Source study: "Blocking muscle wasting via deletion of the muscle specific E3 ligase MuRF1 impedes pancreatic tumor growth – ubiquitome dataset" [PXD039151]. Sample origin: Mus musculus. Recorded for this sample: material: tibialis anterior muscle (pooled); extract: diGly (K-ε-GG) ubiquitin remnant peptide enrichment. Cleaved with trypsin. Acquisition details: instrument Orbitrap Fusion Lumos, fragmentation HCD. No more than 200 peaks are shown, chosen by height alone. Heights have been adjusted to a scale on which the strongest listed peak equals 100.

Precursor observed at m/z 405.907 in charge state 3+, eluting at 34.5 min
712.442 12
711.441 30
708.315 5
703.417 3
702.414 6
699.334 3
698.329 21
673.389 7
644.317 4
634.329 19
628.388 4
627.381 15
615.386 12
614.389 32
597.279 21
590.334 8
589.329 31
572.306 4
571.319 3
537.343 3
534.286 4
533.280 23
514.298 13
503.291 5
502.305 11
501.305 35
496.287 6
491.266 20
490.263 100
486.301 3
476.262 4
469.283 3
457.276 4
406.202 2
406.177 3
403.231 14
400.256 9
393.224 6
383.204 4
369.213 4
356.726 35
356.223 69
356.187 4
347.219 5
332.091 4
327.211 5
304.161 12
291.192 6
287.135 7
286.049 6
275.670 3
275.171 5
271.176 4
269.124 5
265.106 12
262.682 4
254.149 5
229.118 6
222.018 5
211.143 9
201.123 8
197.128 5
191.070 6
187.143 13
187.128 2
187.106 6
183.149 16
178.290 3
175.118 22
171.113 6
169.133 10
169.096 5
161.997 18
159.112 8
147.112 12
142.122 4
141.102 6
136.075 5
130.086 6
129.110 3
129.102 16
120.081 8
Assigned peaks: 175.12 -> y1+; 304.16 -> y2+; 403.23 -> y3+; 490.26 -> y4+; 589.33 -> y5+; 702.41 -> y6+; 171.11 -> b2+; 514.30 -> b4+; 627.38 -> b5+; 287.14 -> y2-NH3+; 571.32 -> y5-H2O+; 572.31 -> y5-NH3+; 254.15 -> b3-H2O+; 496.29 -> b4-H2O+; 486.30 -> a4+; 457.28 -> internal TK[GG]I; 491.27 -> y4+ 13C; 590.33 -> y5+ 13C; 628.39 -> b5+ 13C; 703.42 -> y6+ 13C
Suggested sequence: LGTK[GG]IVSVER (99%)
PTMs: a diglycine remnant of ubiquitin on K4
Elemental formula: C52H94N16O17
Explained intensity: 31%
Backbone bonds with an ion: 7 of 9
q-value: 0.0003
Source protein: Caveolae-associated protein 2 (Cavin2, Q63918)
Protein's organism: Mus musculus
Observed mass: 1214.699 Da
Residues the ladder does not order: L1-G2, T3-K4